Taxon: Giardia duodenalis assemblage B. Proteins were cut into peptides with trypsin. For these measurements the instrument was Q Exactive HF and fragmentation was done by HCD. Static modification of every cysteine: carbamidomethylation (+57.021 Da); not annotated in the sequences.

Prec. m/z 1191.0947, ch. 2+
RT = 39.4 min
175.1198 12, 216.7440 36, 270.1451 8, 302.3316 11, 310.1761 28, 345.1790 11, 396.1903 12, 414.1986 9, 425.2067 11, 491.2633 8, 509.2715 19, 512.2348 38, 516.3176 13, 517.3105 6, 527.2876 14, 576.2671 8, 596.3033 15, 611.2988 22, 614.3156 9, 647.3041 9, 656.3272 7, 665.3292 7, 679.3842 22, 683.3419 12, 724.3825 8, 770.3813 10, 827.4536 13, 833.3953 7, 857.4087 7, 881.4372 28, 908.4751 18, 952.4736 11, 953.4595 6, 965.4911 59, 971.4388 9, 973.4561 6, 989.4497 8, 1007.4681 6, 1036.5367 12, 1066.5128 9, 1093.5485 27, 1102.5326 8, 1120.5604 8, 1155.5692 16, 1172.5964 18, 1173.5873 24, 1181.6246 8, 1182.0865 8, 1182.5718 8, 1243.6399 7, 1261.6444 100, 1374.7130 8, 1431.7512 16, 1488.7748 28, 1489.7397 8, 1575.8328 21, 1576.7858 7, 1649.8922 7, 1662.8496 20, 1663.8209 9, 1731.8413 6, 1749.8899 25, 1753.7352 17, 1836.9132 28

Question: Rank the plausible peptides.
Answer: STVGSLSSSSGGIAPGAGPSLVSDYK (99%)

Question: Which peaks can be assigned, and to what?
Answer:
| m/z | ion |
|---|---|
| 270.1451 | b(3)-H2O |
| 310.1761 | y(2) |
| 345.1790 | b(4) |
| 414.1986 | b(5)-H2O |
| 425.2067 | y(3) |
| 512.2348 | y(4) |
| 527.2876 | b(6)-H2O |
| 611.2988 | y(5) |
| 614.3156 | b(7)-H2O |
| 724.3825 | y(6) |
| 908.4751 | y(8) |
| 965.4911 | y(9) |
| 989.4497 | b(12)-H2O |
| 1007.4681 | b(12) |
| 1036.5367 | y(10) |
| 1093.5485 | y(11) |
| 1102.5326 | b(13)-H2O |
| 1120.5604 | b(13) |
| 1172.5964 | y(12)-H2O |
| 1173.5873 | b(14)-H2O |
| 1182.0865 | prec-H2O++ |
| 1182.5718 | prec-NH3++ |
| 1243.6399 | y(13)-H2O |
| 1261.6444 | y(13) |
| 1374.7130 | y(14) |
| 1431.7512 | y(15) |
| 1488.7748 | y(16) |
| 1575.8328 | y(17) |
| 1662.8496 | y(18) |
| 1731.8413 | y(19)-H2O |
| 1749.8899 | y(19) |
| 1836.9132 | y(20) |

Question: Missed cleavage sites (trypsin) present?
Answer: None were missed.

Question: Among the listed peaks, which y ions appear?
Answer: y2, y3, y4, y5, y6, y8, y9, y10, y11, y13, y14, y15, y16, y17, y18, y19 and y20.

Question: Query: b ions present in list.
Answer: b4, b12 and b13.

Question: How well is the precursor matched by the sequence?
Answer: The calculated m/z equals 1191.0952; accordingly, the error equals -0.4 ppm.